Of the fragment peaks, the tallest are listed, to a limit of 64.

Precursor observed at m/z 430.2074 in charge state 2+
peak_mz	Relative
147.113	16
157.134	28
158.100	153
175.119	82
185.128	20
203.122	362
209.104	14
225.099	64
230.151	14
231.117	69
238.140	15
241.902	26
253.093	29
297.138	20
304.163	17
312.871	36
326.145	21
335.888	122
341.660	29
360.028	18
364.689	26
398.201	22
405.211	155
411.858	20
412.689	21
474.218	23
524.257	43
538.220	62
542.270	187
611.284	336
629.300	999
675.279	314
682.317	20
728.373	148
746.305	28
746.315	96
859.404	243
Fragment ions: {"175.12": "y1 +R", "304.16": "y2 +E", "405.21": "y3 +T", "542.27": "y4 +H", "629.30": "y5 +S", "728.37": "y6 +V", "364.69": "y6++", "231.12": "b2 +MV", "524.26": "y4-H2O", "611.28": "y5-H2O", "203.12": "a2", "225.10": "int(SH)", "326.15": "int(SHT)"}
Match: MVSHTER [99%]
Formula: C34H58N12O12S
Mass error: -1.8 ppm
Explained intensity: 64%
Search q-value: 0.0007
Protein match: Interleukin enhancer-binding factor 3 (ILF3, Q12906)
Organism: Homo sapiens

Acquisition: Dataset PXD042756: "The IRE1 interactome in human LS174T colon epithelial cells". The origin of the sample is Homo sapiens. Experimental condition: strain: LS174T; material: colon epithelial cell line. The proteins underwent trypsin digestion. Instrument: Q Exactive. Fragments with a clear isotope pattern were recalculated as singly charged ions.